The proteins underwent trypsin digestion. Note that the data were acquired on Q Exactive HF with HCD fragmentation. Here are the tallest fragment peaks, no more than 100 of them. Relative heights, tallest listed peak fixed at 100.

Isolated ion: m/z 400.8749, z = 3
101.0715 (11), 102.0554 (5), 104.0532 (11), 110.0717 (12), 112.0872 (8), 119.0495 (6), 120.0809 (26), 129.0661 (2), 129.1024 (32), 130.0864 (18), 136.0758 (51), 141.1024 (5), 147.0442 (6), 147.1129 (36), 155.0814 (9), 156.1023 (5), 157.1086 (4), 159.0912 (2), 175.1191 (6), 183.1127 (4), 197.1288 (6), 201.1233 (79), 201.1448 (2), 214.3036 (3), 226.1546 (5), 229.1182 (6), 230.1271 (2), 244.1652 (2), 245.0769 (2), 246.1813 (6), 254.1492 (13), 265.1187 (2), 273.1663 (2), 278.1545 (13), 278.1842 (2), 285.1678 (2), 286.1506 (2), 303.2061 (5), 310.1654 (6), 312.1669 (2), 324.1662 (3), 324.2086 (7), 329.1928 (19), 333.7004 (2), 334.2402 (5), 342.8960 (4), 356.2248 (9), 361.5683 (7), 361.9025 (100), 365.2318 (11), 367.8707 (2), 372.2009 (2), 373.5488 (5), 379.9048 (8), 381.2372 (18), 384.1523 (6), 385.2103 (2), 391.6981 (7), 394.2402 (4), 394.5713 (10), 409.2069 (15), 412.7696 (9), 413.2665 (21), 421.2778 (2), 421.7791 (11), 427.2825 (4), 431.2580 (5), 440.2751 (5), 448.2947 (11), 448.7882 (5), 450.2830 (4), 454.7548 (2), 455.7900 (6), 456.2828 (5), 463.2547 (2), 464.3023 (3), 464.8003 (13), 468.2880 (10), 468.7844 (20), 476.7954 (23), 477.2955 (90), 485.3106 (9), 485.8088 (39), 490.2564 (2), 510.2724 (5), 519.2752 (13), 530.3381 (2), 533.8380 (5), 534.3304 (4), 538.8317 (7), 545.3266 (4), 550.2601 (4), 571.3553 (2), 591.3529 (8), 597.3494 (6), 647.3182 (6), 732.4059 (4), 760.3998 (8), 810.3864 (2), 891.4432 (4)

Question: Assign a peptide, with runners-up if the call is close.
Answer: YERTPYIMK (99%)

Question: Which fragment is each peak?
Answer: 102.0554 -> immonium E | 104.0532 -> immonium M | 112.0872 -> immonium R-NH3 | 129.1024 -> y1-H2O | 130.0864 -> y1-NH3 | 136.0758 -> immonium Y | 147.1129 -> y1 | 265.1187 -> a2 | 278.1545 -> y2 | 324.1662 -> b5^2 | 454.7548 -> y7^2 | 510.2724 -> y8-H2O^2 | 519.2752 -> y8^2 | 550.2601 -> b4 | 647.3182 -> b5 | 810.3864 -> b6